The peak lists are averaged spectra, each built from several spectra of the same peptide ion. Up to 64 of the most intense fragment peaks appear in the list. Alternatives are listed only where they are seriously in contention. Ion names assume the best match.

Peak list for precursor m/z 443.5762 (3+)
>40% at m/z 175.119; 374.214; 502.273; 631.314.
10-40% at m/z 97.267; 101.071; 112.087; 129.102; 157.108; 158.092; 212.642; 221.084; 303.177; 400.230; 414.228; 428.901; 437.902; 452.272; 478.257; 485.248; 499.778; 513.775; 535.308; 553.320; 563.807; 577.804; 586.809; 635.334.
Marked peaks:
mz,ion
175.119,y1
303.177,y2
374.214,y3
502.273,y4
631.314,y5
586.809,y10^2
157.108,b2^2
414.228,b7^2
478.257,b8^2
513.775,b9^2
577.804,b10^2
158.092,y1-17
485.248,y4-17
452.272,b4-17
553.320,b5-17
437.902,prec-17^3
101.071,imm(Q)
112.087,imm(R-17)
ID: RRGVTQEQAQR
Estimated confidence: 99%
Formula: C52H93N23O18 | Monoisotopic mass: 1327.7069 Da | Matched intensity: 76% | Stretches of unproven order: G3-Q6

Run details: Species of origin: Escherichia coli. Fragmentation | HCD.